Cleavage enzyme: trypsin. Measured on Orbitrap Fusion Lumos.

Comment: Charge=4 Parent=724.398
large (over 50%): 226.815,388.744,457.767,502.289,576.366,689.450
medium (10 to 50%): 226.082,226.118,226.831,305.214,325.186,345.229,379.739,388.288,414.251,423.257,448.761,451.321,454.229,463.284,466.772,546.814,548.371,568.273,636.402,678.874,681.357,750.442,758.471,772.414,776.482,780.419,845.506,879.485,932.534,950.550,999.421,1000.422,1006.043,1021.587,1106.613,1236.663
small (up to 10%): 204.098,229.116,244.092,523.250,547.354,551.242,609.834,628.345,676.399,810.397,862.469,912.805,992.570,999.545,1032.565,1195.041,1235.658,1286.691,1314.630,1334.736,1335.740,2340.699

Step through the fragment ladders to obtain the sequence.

Neutral precursor mass: 2893.563 Da, from m/z 724.398 at charge 4+.

y ions read from the C-terminal end; the starting point is water plus a proton (19.018):
y2 204.098: +185.080 = a gap (could be A + N, or G + Q, in either order)
y3 636.402: +432.304 = K(+304.21)
y4 750.442: +114.040 = N
y5 879.485: +129.043 = E
y6 992.570: +113.085 = L/I
y7 1106.613: +114.043 = N
y8 1235.658: +129.045 = E
y9 1334.736: +99.078 = V
Going from the last y ion to the whole peptide (MH+): 1559.83 = unidentified residues

b ions read from the N-terminal end; the starting point is a proton (1.007):
b2 463.284: +462.277 = a gap (could be A + S, or G + T, after taking off the terminal +304.21, in either order)
b3 576.366: +113.082 = L/I
b4 689.450: +113.084 = L/I
b5 776.482: +87.032 = S
b7 950.550: +174.068 = maybe S + S
b8 1021.587: +71.037 = A
b? 1236.663: +215.076 = a gap (could be N + T, or Q + S, in either order)
b? 1335.740: +99.077 = V

Given the precursor mass, the b ion at 1335.740 and the y ion at 1334.736 break bonds that are 225.10 apart: a gap (could be P + Q, in either order)

What the steps support is <gap 462.277>LLS<gap 174.068>A<gap 215.076>V<gap 225.10>VENLENK(tmtpro)<gap 185.080>; they leave the rest open. I and L are not distinguished.

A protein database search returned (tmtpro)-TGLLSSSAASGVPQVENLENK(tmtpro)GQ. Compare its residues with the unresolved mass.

462.277 = (tmtpro)-TG (calculated 462.276)
174.068 = SS (calculated 174.064)
215.076 = ASG (calculated 215.091)
225.10 = PQ (calculated 225.111)
185.080 = GQ (calculated 185.080)
Its calculated mass is 2893.564 Da, and the precursor gives 2893.563.

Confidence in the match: 0.99
Peak assignments: 204.098 -> y2; 636.402 -> y3; 750.442 -> y4; 879.485 -> y5; 992.570 -> y6; 1106.613 -> y7; 1235.658 -> y8; 1334.736 -> y9; 780.419 -> y11 2+; 463.284 -> b2; 576.366 -> b3; 689.450 -> b4; 776.482 -> b5; 950.550 -> b7; 1021.587 -> b8; 1236.663 -> b11; 1335.740 -> b12; 862.469 -> y5-NH3; 758.471 -> b5-H2O; 845.506 -> b6-H2O; 932.534 -> b7-H2O; 548.371 -> a3; 325.186 -> int(VPQ); 454.229 -> int(PQVE); 568.273 -> int(PQVEN); 676.399 -> int(ENK(tmtpro)); 681.357 -> int(PQVENL); 305.214 -> cleaved tag